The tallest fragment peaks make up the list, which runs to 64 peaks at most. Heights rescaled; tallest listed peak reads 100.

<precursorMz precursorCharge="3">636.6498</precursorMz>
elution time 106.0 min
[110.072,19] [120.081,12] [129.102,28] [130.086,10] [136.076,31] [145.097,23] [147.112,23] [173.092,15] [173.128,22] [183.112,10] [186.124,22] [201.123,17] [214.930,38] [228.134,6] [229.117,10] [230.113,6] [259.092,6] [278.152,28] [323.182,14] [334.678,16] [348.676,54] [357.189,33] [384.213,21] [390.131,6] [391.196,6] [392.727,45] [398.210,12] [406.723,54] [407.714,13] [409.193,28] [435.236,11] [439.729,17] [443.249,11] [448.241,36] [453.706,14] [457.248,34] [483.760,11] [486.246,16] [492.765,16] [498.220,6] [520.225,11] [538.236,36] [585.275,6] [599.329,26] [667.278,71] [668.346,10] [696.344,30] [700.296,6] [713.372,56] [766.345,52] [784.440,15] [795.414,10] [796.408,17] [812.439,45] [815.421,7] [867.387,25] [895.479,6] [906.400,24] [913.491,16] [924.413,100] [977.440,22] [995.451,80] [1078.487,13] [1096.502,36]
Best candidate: KGHYLNVTAGTVEEMMK (prob. 0.99)
Elemental formula: C82H134N22O26S2; Calculated mass: 1906.9281 Da; Share of listed intensity explained: 84%; Backbone bonds with an ion: 15 of 16; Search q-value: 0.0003; Measured neutral mass: 1906.928 Da; Order not shown by the fragments: K1-G2
Assigned peaks:
924.413 y8
995.451 y9
667.278 y5
713.372 b6
348.676 b6-NH3²⁺
406.723 b7²⁺
766.345 y6
812.439 b7
1096.502 y10
538.236 y4
448.241 b8-H2O²⁺
457.248 b8²⁺
357.189 b6²⁺
136.076 Y immonium
696.344 b6-NH3
278.152 y2
129.102 y1-H2O
409.193 y3
599.329 b5
867.387 y7
906.400 y8-H2O
145.097 int TA-CO
147.112 y1
977.440 y9-H2O
173.128 int VT-CO
186.124 b2
110.072 H immonium
201.123 int VT
492.765 b9²⁺
486.246 b4
913.491 b8
784.440 a7
173.092 int TA
453.706 y8-H2O²⁺
323.182 b3
1078.487 y10-H2O
398.210 b7-NH3²⁺
520.225 y4-H2O
483.760 b9-H2O²⁺
130.086 y1-NH3
229.117 int VE
183.112 int VT-H2O
795.414 b7-NH3
391.196 int YLN
230.113 int TAG
259.092 int EE
228.134 int LN
895.479 b8-H2O
390.131 int EEM

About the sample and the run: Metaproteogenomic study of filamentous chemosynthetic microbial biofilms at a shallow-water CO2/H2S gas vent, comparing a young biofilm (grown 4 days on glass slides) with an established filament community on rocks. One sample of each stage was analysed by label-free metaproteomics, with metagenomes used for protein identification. Sample details: organism: microbial mat metagenome (Epsilon- and Gammaproteobacteria); material: filamentous microbial biofilm; setting: shallow-water marine gas vent, about 3 m depth; extract: total protein, Laemmli buffer and urea, in-gel trypsin digest; method: label-free nanoLC-MS/MS, C18, Q Exactive HF, data-dependent acquisition. Proteins were proteolysed with trypsin.